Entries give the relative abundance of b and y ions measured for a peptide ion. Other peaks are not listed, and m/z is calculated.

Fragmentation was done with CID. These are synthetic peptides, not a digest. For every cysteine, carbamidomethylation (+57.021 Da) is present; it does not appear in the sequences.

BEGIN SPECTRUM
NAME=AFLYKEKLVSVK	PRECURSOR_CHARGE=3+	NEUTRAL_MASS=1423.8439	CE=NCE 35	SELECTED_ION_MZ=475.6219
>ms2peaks
- 219.113;60 (b2+)
- 332.197;20 (b3+)
- 333.213;20 (y3+)
- 432.282;30 (y4+)
- 545.366;30 (y5+)
- 547.334;270 (y9++)
- 603.876;999 (y10++)
- 639.876;20 (b11++)
- 677.411;40 (y11++)
- 802.503;20 (y7+)
END SPECTRUM

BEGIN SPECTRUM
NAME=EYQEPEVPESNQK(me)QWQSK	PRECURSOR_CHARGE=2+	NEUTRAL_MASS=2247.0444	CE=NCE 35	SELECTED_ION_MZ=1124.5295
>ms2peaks
- 421.172;20 (b3+)
- 548.283;20 (y4+)
- 550.214;30 (b4+)
- 676.341;30 (y5+)
- 687.344;150 (y11++)
- 736.878;80 (y12++)
- 776.310;30 (b6+)
- 818.452;30 (y6+)
- 849.926;769 (y14++)
- 875.378;160 (b7+)
- 914.447;70 (y15++)
- 946.510;20 (y7+)
- 978.477;40 (y16++)
- 1007.961;40 (b16++)
- 1051.477;40 (b17++)
- 1060.008;60 (y17++)
- 1060.553;130 (y8+)
- 1101.474;10 (b9+)
- 1147.585;120 (y9+)
- 1188.505;10 (b10+)
- 1276.628;20 (y10+)
- 1373.681;999 (y11+)
- 1472.749;80 (y12+)
- 1572.718;10 (b13+)
- 1601.792;10 (y13+)
- 1698.845;170 (y14+)
- 1700.776;30 (b14+)
- 1827.887;10 (y15+)
- 1886.856;20 (b15+)
END SPECTRUM

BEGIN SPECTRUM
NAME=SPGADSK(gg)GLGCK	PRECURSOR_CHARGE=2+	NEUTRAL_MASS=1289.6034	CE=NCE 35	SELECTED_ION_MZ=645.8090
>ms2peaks
- 242.114;100 (b3+)
- 307.143;60 (y2+)
- 313.151;130 (b4+)
- 364.165;340 (y3+)
- 388.708;30 (y6++)
- 428.178;300 (b5+)
- 432.224;60 (y7++)
- 464.230;20 (b9++)
- 477.249;90 (y4+)
- 489.737;150 (y8++)
- 515.210;70 (b6+)
- 525.256;160 (y9++)
- 534.270;579 (y5+)
- 553.767;999 (y10++)
- 572.756;60 (b11++)
- 602.293;809 (y11++)
- 757.348;180 (b7+)
- 776.408;140 (y6+)
- 814.369;50 (b8+)
- 863.440;400 (y7+)
- 927.453;260 (b9+)
- 978.467;380 (y8+)
- 984.474;60 (b10+)
- 1049.504;130 (y9+)
- 1106.526;270 (y10+)
- 1144.505;170 (b11+)
END SPECTRUM

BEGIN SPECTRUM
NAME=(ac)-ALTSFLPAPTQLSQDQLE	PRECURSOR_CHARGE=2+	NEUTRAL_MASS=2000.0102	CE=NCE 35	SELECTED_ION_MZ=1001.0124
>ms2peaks
- 328.187;57 (b3+)
- 389.203;14 (y3+)
- 415.219;342 (b4+)
- 504.230;43 (y4+)
- 562.287;442 (b5+)
- 632.289;71 (y5+)
- 675.371;656 (b6+)
- 719.321;128 (y6+)
- 772.424;171 (b7+)
- 832.405;57 (y7+)
- 843.461;128 (b8+)
- 940.514;29 (b9+)
- 960.463;57 (y8+)
- 1158.564;414 (y10+)
- 1169.620;29 (b11+)
- 1229.601;29 (y11+)
- 1282.704;157 (b12+)
- 1326.654;999 (y12+)
- 1369.736;29 (b13+)
- 1439.738;157 (y13+)
- 1497.795;14 (b14+)
- 1586.806;14 (y14+)
- 1612.822;14 (b15+)
- 1673.838;14 (y15+)
- 1740.880;29 (b16+)
END SPECTRUM

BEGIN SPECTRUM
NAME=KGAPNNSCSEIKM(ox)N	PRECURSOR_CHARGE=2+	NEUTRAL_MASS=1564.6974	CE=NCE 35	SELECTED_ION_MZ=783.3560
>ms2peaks
- 257.161;27 (b3+)
- 280.096;164 (y2+)
- 408.191;205 (y3+)
- 468.257;27 (b5+)
- 521.275;192 (y4+)
- 523.222;27 (b10++)
- 579.764;27 (b11++)
- 582.299;41 (b6+)
- 643.812;82 (b12++)
- 650.318;27 (y5+)
- 655.279;274 (y11++)
- 669.331;55 (b7+)
- 690.798;82 (y12++)
- 717.329;547 (b13++)
- 719.308;260 (y13++)
- 737.350;110 (y6+)
- 829.362;82 (b8+)
- 897.380;41 (y7+)
- 916.394;55 (b9+)
- 984.412;68 (y8+)
- 1045.437;520 (b10+)
- 1098.455;27 (y9+)
- 1158.521;999 (b11+)
- 1212.498;14 (y10+)
- 1286.616;616 (b12+)
- 1309.551;137 (y11+)
- 1437.610;41 (y13+)
END SPECTRUM

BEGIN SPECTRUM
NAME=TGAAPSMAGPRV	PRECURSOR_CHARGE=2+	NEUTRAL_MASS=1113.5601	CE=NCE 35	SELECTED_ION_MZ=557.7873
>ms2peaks
- 159.076;10 (b2+)
- 230.114;160 (b3+)
- 301.151;200 (b4+)
- 371.240;50 (y3+)
- 398.203;20 (b5+)
- 407.716;220 (y8++)
- 428.262;130 (y4+)
- 443.234;140 (y9++)
- 478.753;30 (y10++)
- 485.235;30 (b6+)
- 499.299;190 (y5+)
- 507.263;10 (y11++)
- 616.276;30 (b7+)
- 630.339;30 (y6+)
- 687.313;50 (b8+)
- 717.371;40 (y7+)
- 744.334;20 (b9+)
- 814.424;999 (y8+)
- 885.461;100 (y9+)
- 956.498;20 (y10+)
END SPECTRUM

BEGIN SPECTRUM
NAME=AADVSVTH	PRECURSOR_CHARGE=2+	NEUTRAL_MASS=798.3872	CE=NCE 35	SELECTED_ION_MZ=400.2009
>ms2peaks
- 143.081;250 (b2+)
- 156.077;11 (y1+)
- 257.124;45 (y2+)
- 258.108;216 (b3+)
- 329.164;307 (y6++)
- 356.193;534 (y3+)
- 357.177;420 (b4+)
- 364.682;68 (y7++)
- 443.225;704 (y4+)
- 444.209;227 (b5+)
- 542.293;193 (y5+)
- 543.277;91 (b6+)
- 644.325;11 (b7+)
- 657.320;999 (y6+)
- 728.357;23 (y7+)
END SPECTRUM